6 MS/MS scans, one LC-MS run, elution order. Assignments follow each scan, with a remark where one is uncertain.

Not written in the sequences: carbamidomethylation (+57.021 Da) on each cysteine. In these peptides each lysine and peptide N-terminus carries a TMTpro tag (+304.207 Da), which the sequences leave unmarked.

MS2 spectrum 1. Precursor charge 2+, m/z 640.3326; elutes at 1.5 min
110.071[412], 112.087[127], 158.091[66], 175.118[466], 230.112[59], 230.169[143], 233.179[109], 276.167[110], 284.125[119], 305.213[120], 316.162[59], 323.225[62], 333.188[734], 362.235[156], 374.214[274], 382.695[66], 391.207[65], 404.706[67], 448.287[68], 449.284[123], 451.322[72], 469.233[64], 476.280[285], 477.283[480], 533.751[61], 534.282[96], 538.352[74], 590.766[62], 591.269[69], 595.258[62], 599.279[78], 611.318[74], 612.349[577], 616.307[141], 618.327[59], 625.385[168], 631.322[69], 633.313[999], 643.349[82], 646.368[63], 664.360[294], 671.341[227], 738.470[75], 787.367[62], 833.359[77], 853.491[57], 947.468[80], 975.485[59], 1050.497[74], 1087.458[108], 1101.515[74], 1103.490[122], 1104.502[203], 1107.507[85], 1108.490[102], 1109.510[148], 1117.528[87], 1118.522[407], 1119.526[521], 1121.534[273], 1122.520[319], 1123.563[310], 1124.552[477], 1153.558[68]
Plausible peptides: {"TSGNPAN[Deamidated]SAR": "about even"}
Annotation:
110.071[412] (unknown), 112.087[127] (imm R-17), 158.091[66] (y1-17), 175.118[466] (y1), 230.112[59] (unknown), 230.169[143] (unknown), 233.179[109] (unknown), 276.167[110] (unknown), 284.125[119] (unknown), 305.213[120] (cleaved tag), 316.162[59] (y3-17), 323.225[62] (unknown), 333.188[734] (y3), 362.235[156] (unknown), 374.214[274] (unknown), 382.695[66] (unknown), 391.207[65] (unknown), 404.706[67] (unknown), 448.287[68] (unknown), 449.284[123] (unknown), 451.322[72] (unknown), 469.233[64] (unknown), 476.280[285] (unknown), 477.283[480] (unknown), 533.751[61] (unknown), 534.282[96] (unknown), 538.352[74] (unknown), 590.766[62] (unknown), 591.269[69] (unknown), 595.258[62] (unknown), 599.279[78] (y6-17), 611.318[74] (unknown), 612.349[577] (unknown), 616.307[141] (y6), 618.327[59] (unknown), 625.385[168] (unknown), 631.322[69] (p-18^2), 633.313[999] (unknown), 643.349[82] (unknown), 646.368[63] (unknown), 664.360[294] (b4), 671.341[227] (unknown), 738.470[75] (unknown), 787.367[62] (y8), 833.359[77] (unknown), 853.491[57] (unknown), 947.468[80] (b7), 975.485[59] (unknown), 1050.497[74] (unknown), 1087.458[108] (unknown), 1101.515[74] (unknown), 1103.490[122] (unknown), 1104.502[203] (unknown), 1107.507[85] (unknown), 1108.490[102] (unknown), 1109.510[148] (unknown), 1117.528[87] (unknown), 1118.522[407] (unknown), 1119.526[521] (unknown), 1121.534[273] (unknown), 1122.520[319] (unknown), 1123.563[310] (unknown), 1124.552[477] (unknown), 1153.558[68] (unknown)

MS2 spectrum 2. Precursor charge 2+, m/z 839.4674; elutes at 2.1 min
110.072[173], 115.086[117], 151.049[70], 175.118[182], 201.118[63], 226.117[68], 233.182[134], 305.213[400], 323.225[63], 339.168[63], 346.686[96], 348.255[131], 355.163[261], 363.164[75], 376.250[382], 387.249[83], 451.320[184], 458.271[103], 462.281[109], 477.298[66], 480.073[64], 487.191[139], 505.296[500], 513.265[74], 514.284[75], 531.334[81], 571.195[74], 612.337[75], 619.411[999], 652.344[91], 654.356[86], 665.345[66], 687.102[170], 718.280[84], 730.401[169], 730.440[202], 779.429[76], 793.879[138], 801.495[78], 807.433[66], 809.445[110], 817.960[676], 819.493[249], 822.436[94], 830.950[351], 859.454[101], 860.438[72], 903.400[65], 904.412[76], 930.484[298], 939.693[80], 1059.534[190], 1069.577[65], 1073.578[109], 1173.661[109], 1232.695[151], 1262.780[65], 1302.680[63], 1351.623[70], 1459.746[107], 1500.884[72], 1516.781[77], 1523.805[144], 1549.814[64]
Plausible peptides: {"AEPQEAEPAK": "almost certain"}
Modifications: only the fixed ones; Precursor error: -1.7 ppm; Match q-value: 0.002; Species: Homo sapiens
Annotation:
110.072[173] (unknown), 115.086[117] (unknown), 151.049[70] (unknown), 175.118[182] (unknown), 201.118[63] (unknown), 226.117[68] (PQ internal), 233.182[134] (unknown), 305.213[400] (cleaved tag), 323.225[63] (unknown), 339.168[63] (unknown), 346.686[96] (unknown), 348.255[131] (a1), 355.163[261] (EPQ internal), 363.164[75] (unknown), 376.250[382] (b1), 387.249[83] (unknown), 451.320[184] (y1), 458.271[103] (unknown), 462.281[109] (unknown), 477.298[66] (a2), 480.073[64] (unknown), 487.191[139] (unknown), 505.296[500] (b2), 513.265[74] (unknown), 514.284[75] (unknown), 531.334[81] (unknown), 571.195[74] (unknown), 612.337[75] (unknown), 619.411[999] (y3), 652.344[91] (unknown), 654.356[86] (unknown), 665.345[66] (unknown), 687.102[170] (unknown), 718.280[84] (unknown), 730.401[169] (b4), 730.440[202] (y4-18), 779.429[76] (unknown), 793.879[138] (unknown), 801.495[78] (unknown), 807.433[66] (unknown), 809.445[110] (unknown), 817.960[676] (unknown), 819.493[249] (y5), 822.436[94] (unknown), 830.950[351] (p-17^2), 859.454[101] (b5), 860.438[72] (unknown), 903.400[65] (unknown), 904.412[76] (unknown), 930.484[298] (b6), 939.693[80] (unknown), 1059.534[190] (b7), 1069.577[65] (unknown), 1073.578[109] (unknown), 1173.661[109] (y8), 1232.695[151] (unknown), 1262.780[65] (unknown), 1302.680[63] (y9), 1351.623[70] (unknown), 1459.746[107] (unknown), 1500.884[72] (unknown), 1516.781[77] (unknown), 1523.805[144] (unknown), 1549.814[64] (unknown)

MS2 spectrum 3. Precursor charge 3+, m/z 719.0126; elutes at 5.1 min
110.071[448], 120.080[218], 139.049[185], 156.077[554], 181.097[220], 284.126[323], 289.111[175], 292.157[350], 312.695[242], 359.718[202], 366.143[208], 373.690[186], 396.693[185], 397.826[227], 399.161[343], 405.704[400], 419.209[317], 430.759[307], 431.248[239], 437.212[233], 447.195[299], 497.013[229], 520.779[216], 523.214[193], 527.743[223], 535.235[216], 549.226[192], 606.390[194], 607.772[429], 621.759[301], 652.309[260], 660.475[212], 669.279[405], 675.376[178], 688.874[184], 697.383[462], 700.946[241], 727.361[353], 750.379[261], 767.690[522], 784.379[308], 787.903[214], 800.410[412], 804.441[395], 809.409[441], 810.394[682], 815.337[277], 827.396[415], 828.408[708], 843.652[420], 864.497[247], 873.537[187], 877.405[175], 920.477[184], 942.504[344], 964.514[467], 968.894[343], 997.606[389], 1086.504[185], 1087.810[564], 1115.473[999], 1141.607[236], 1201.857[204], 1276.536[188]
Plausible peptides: {"YDGSTIVPGEQGAEYQH": "more likely than not"}
Annotation:
110.071[448] (imm H), 120.080[218] (unknown), 139.049[185] (unknown), 156.077[554] (y1), 181.097[220] (unknown), 284.126[323] (PGE internal), 289.111[175] (unknown), 292.157[350] (unknown), 312.695[242] (unknown), 359.718[202] (unknown), 366.143[208] (unknown), 373.690[186] (unknown), 396.693[185] (unknown), 397.826[227] (unknown), 399.161[343] (unknown), 405.704[400] (unknown), 419.209[317] (unknown), 430.759[307] (unknown), 431.248[239] (unknown), 437.212[233] (unknown), 447.195[299] (y3), 497.013[229] (unknown), 520.779[216] (unknown), 523.214[193] (unknown), 527.743[223] (unknown), 535.235[216] (unknown), 549.226[192] (y10-18^2), 606.390[194] (unknown), 607.772[429] (y11^2), 621.759[301] (unknown), 652.309[260] (unknown), 660.475[212] (unknown), 669.279[405] (unknown), 675.376[178] (unknown), 688.874[184] (unknown), 697.383[462] (unknown), 700.946[241] (unknown), 727.361[353] (b4), 750.379[261] (unknown), 767.690[522] (unknown), 784.379[308] (unknown), 787.903[214] (unknown), 800.410[412] (a5), 804.441[395] (unknown), 809.409[441] (unknown), 810.394[682] (b5-18), 815.337[277] (y7-17), 827.396[415] (unknown), 828.408[708] (b5), 843.652[420] (unknown), 864.497[247] (unknown), 873.537[187] (unknown), 877.405[175] (unknown), 920.477[184] (unknown), 942.504[344] (unknown), 964.514[467] (unknown), 968.894[343] (unknown), 997.606[389] (unknown), 1086.504[185] (unknown), 1087.810[564] (unknown), 1115.473[999] (y10), 1141.607[236] (unknown), 1201.857[204] (unknown), 1276.536[188] (unknown)

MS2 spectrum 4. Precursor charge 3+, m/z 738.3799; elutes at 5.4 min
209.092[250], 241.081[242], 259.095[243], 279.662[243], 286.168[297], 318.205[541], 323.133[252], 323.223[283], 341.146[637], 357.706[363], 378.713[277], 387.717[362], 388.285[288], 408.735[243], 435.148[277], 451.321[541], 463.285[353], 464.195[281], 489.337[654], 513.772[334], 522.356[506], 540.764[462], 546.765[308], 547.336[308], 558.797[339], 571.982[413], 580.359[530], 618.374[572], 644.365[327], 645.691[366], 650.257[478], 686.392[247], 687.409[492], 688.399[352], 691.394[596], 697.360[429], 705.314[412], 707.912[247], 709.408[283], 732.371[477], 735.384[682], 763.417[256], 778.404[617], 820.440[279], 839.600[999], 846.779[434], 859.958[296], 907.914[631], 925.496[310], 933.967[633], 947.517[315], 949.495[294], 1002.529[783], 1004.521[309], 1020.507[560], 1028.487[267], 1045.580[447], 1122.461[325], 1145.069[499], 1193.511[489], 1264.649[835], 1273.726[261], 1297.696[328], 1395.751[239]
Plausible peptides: {"IAECSSQLAEE[Dehydrated]EEK": "about even", "IAECSSQLAEEE[Dehydrated]EK": "less likely", "IAECSSQLAE[Dehydrated]EEEK": "less likely"}
Localization is not certain.
Species: Homo sapiens
Annotation (top candidate):
209.092[250] (unknown), 241.081[242] (unknown), 259.095[243] (unknown), 279.662[243] (unknown), 286.168[297] (unknown), 318.205[541] (unknown), 323.133[252] (unknown), 323.223[283] (unknown), 341.146[637] (unknown), 357.706[363] (unknown), 378.713[277] (unknown), 387.717[362] (unknown), 388.285[288] (unknown), 408.735[243] (unknown), 435.148[277] (unknown), 451.321[541] (y1), 463.285[353] (unknown), 464.195[281] (unknown), 489.337[654] (b2), 513.772[334] (unknown), 522.356[506] (unknown), 540.764[462] (unknown), 546.765[308] (unknown), 547.336[308] (unknown), 558.797[339] (y7-17^2), 571.982[413] (unknown), 580.359[530] (y2), 618.374[572] (b3), 644.365[327] (unknown), 645.691[366] (unknown), 650.257[478] (unknown), 686.392[247] (unknown), 687.409[492] (unknown), 688.399[352] (unknown), 691.394[596] (y3-18), 697.360[429] (unknown), 705.314[412] (unknown), 707.912[247] (unknown), 709.408[283] (y3), 732.371[477] (p-18^3), 735.384[682] (unknown), 763.417[256] (unknown), 778.404[617] (b4), 820.440[279] (y4), 839.600[999] (unknown), 846.779[434] (unknown), 859.958[296] (unknown), 907.914[631] (unknown), 925.496[310] (unknown), 933.967[633] (unknown), 947.517[315] (unknown), 949.495[294] (y5), 1002.529[783] (unknown), 1004.521[309] (unknown), 1020.507[560] (y6), 1028.487[267] (unknown), 1045.580[447] (unknown), 1122.461[325] (unknown), 1145.069[499] (unknown), 1193.511[489] (unknown), 1264.649[835] (b9), 1273.726[261] (unknown), 1297.696[328] (unknown), 1395.751[239] (unknown)

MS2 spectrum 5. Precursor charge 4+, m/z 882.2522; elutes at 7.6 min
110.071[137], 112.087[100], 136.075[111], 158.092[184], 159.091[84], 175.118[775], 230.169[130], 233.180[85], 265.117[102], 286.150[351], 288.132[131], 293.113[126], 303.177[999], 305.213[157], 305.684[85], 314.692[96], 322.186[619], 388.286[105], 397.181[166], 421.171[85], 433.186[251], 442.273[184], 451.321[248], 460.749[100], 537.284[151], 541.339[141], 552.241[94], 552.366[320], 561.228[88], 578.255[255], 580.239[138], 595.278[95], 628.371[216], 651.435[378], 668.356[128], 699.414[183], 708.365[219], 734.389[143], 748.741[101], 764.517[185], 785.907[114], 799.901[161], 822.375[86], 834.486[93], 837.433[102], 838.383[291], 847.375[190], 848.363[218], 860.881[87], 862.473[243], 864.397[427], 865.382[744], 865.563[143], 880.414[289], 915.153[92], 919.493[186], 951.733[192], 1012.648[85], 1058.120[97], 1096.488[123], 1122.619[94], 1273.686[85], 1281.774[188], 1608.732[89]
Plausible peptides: {"HVSAYGPGLSHGMVNKPATFTIVTK with an M+1 precursor": "almost certain"}
Modifications: only the fixed ones; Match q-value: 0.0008; Species: Homo sapiens
Annotation:
110.071[137] (imm H), 112.087[100] (unknown), 136.075[111] (imm Y), 158.092[184] (unknown), 159.091[84] (unknown), 175.118[775] (unknown), 230.169[130] (unknown), 233.180[85] (unknown), 265.117[102] (unknown), 286.150[351] (unknown), 288.132[131] (unknown), 293.113[126] (unknown), 303.177[999] (unknown), 305.213[157] (cleaved tag), 305.684[85] (b3-18^2), 314.692[96] (b3^2), 322.186[619] (unknown), 388.286[105] (unknown), 397.181[166] (unknown), 421.171[85] (unknown), 433.186[251] (unknown), 442.273[184] (b1), 451.321[248] (y1), 460.749[100] (unknown), 537.284[151] (b8^2), 541.339[141] (b2), 552.241[94] (unknown), 552.366[320] (y2), 561.228[88] (unknown), 578.255[255] (unknown), 580.239[138] (unknown), 595.278[95] (unknown), 628.371[216] (b3), 651.435[378] (y3), 668.356[128] (unknown), 699.414[183] (b4), 708.365[219] (unknown), 734.389[143] (b12^2), 748.741[101] (b16^3), 764.517[185] (y4), 785.907[114] (unknown), 799.901[161] (b13^2), 822.375[86] (unknown), 834.486[93] (unknown), 837.433[102] (unknown), 838.383[291] (unknown), 847.375[190] (unknown), 848.363[218] (unknown), 860.881[87] (unknown), 862.473[243] (b5), 864.397[427] (unknown), 865.382[744] (unknown), 865.563[143] (y5), 880.414[289] (unknown), 915.153[92] (unknown), 919.493[186] (b6), 951.733[192] (unknown), 1012.648[85] (y6), 1058.120[97] (y14^2), 1096.488[123] (unknown), 1122.619[94] (b16^2), 1273.686[85] (b10), 1281.774[188] (y9), 1608.732[89] (unknown)

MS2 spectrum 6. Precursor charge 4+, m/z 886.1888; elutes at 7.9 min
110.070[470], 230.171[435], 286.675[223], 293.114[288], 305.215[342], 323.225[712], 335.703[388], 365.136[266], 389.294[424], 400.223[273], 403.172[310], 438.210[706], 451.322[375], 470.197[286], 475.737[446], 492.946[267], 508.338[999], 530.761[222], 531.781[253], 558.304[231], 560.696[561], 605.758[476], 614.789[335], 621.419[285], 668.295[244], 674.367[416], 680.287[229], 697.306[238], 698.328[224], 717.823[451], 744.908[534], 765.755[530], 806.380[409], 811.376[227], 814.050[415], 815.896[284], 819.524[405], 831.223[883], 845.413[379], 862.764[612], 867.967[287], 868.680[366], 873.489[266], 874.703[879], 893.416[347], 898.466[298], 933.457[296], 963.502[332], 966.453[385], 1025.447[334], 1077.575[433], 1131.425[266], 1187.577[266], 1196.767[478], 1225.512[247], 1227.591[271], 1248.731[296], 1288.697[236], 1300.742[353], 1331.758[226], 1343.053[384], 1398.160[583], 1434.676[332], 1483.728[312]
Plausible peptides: {"EEGDASEDSPLSSASSQAVTPDEQPTLGK with an M+1 precursor": "highly likely"}
Modifications: only the fixed ones; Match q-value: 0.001; Species: Homo sapiens
Annotation:
110.070[470] (unknown), 230.171[435] (unknown), 286.675[223] (unknown), 293.114[288] (unknown), 305.215[342] (cleaved tag), 323.225[712] (unknown), 335.703[388] (unknown), 365.136[266] (unknown), 389.294[424] (unknown), 400.223[273] (unknown), 403.172[310] (unknown), 438.210[706] (unknown), 451.322[375] (y1), 470.197[286] (unknown), 475.737[446] (unknown), 492.946[267] (unknown), 508.338[999] (y2), 530.761[222] (unknown), 531.781[253] (unknown), 558.304[231] (unknown), 560.696[561] (unknown), 605.758[476] (unknown), 614.789[335] (unknown), 621.419[285] (y3), 668.295[244] (unknown), 674.367[416] (unknown), 680.287[229] (unknown), 697.306[238] (unknown), 698.328[224] (unknown), 717.823[451] (unknown), 744.908[534] (y11^2), 765.755[530] (unknown), 806.380[409] (b5), 811.376[227] (unknown), 814.050[415] (unknown), 815.896[284] (unknown), 819.524[405] (y5), 831.223[883] (unknown), 845.413[379] (unknown), 862.764[612] (unknown), 867.967[287] (unknown), 868.680[366] (unknown), 873.489[266] (unknown), 874.703[879] (unknown), 893.416[347] (b6), 898.466[298] (unknown), 933.457[296] (unknown), 963.502[332] (unknown), 966.453[385] (unknown), 1025.447[334] (unknown), 1077.575[433] (unknown), 1131.425[266] (unknown), 1187.577[266] (unknown), 1196.767[478] (unknown), 1225.512[247] (unknown), 1227.591[271] (unknown), 1248.731[296] (unknown), 1288.697[236] (y9), 1300.742[353] (unknown), 1331.758[226] (unknown), 1343.053[384] (unknown), 1398.160[583] (unknown), 1434.676[332] (b11), 1483.728[312] (unknown)

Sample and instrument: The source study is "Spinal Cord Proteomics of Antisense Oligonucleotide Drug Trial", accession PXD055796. The sample was prepared from Homo sapiens. Sample details: run type: fraction series; material: spinal cord tissue; extract: high-pH reversed-phase peptide fraction; fraction: 43. The protease used was trypsin. Mass spectrometer: Orbitrap Astral. Fragmentation method: HCD.